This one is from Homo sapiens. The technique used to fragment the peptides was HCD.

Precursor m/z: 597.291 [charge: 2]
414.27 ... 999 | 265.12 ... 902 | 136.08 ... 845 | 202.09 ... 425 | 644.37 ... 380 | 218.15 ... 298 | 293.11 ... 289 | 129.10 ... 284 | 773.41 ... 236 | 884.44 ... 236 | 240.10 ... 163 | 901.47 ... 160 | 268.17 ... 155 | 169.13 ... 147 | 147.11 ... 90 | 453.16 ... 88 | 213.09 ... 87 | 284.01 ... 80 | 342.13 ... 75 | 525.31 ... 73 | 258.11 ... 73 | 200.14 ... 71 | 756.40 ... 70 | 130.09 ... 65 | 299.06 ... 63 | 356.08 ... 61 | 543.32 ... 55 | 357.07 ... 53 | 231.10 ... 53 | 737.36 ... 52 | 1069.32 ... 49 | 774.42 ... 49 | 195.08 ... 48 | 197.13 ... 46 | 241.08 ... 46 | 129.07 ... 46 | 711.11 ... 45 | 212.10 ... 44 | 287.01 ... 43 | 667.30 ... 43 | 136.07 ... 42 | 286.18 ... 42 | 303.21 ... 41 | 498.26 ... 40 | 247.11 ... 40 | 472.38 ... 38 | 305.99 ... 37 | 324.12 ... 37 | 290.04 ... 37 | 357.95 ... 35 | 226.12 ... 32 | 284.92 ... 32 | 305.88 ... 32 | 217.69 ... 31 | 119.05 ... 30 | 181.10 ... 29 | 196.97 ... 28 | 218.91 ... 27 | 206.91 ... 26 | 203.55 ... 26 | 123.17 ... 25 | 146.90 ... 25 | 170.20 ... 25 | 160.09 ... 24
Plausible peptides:
1. YEQETEPVAK (0.99)
Calculated mass: 1192.5612 Da
Backbone bonds with an ion: 7 of 9
From protein: Protein MAK16 homolog (MAK16, Q9BXY0)
Protein positions: 287-296
Protein's organism: Homo sapiens
Neutral mass: 1192.567 Da
Residues whose order the peaks leave open: Y1-E2, P7-V8
Annotation: 147.11: y(1) +K; 218.15: y(2) +A; 414.27: y(4) +PV; 543.32: y(5) +E; 644.37: y(6) +T; 773.41: y(7) +E; 901.47: y(8) +Q; 293.11: b(2) +YE; 129.10: y(1)-H2O; 130.09: y(1)-NH3; 200.14: y(2)-H2O; 525.31: y(5)-H2O; 884.44: y(8)-NH3; 265.12: a(2); 169.13: int. PV-CO; 197.13: int. PV; 213.09: int. ET-H2O; 231.10: int. ET; 240.10: int. EQ-H2O; 258.11: int. EQ; 268.17: int. PVA; 136.08: imm. Y